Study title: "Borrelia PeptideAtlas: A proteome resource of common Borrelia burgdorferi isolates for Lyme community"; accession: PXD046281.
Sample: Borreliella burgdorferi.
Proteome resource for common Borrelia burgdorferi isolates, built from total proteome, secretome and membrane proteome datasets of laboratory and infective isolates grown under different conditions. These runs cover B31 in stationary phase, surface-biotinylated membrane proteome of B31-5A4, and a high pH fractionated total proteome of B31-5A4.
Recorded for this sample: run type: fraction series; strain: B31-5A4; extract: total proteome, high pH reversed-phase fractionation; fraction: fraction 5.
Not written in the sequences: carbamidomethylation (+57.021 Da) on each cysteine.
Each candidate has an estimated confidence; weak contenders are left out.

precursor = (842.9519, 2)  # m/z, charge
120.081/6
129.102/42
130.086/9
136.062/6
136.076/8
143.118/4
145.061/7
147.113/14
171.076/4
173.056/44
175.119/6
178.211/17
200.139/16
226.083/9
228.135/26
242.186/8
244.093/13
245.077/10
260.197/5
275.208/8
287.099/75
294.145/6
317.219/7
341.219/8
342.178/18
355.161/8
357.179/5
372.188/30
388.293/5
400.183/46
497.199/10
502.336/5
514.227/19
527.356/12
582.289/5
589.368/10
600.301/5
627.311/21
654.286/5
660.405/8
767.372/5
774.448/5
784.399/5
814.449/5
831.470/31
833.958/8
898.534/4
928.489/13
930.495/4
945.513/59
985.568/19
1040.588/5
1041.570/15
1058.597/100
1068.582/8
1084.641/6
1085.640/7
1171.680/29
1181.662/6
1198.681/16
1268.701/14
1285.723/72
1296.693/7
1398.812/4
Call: [+42.0106]-EN[+0.9840]INILNGNASNLKK
Chance of being right: 99%
Competing matches: none
Modified residues: acetylation on the N-terminus and deamidation on N2 | Calculated monoisotopic mass: 1683.8792 Da | Backbone bonds with an ion: 13 of 14 | Observed mass: 1683.889 Da
Assignments: y1 at 147.11 | y2 at 275.21 | y3 at 388.29 | y4 at 502.34 | y5 at 589.37 | y6 at 660.41 | y7 at 774.45 | y8 at 831.47 | y9 at 945.51 | y10 at 1058.60 | y11 at 1171.68 | y12 at 1285.72 | y13 at 1398.81 | y1-H2O at 129.10 | y1-NH3 at 130.09 | y8-NH3 at 814.45 | y9-NH3 at 928.49 | y10-H2O at 1040.59 | y10-NH3 at 1041.57 | y12-NH3 at 1268.70 | internal-IN-CO at 200.14 | internal-IN at 228.14 | internal-LK at 242.19 | internal-INI at 341.22